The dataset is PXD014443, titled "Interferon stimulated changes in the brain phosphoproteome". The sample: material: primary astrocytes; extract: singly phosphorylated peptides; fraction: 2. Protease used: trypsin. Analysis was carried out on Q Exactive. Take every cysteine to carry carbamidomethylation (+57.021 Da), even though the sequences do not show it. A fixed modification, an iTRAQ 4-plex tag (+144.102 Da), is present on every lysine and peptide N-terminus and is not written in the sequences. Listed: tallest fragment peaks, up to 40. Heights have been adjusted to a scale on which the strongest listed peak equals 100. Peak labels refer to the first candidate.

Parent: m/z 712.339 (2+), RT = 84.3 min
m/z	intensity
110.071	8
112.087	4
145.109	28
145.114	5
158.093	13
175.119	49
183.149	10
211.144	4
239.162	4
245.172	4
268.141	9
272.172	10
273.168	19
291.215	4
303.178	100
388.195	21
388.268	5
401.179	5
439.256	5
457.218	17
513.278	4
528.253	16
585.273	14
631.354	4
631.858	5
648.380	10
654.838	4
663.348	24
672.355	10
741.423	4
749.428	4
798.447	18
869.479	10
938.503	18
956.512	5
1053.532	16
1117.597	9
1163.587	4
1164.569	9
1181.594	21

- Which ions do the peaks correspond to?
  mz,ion
175.119,y(1) +R
303.178,y(3) +GA
741.423,y(7)
798.447,y(8) +G
869.479,y(9) +A
273.168,b(1) +Q
388.195,b(2) +D
158.093,y(1)-NH3
401.179,y(4)-NH3
513.278,y(5)-H2O
938.503,y(10)-H3PO4
1053.532,y(11)-H3PO4
457.218,b(3)-H3PO4
528.253,b(4)-H3PO4
585.273,b(5)-H3PO4
245.172,a(1)
663.348,p-H3PO4^2
183.149,int PI-CO
211.144,int PI
439.256,int PILD
112.087,imm(R-NH3)
145.109,cleaved tag

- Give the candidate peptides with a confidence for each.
  QDS[+79.9663]AGPILDGAR 0.99

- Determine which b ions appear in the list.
  b1 and b2.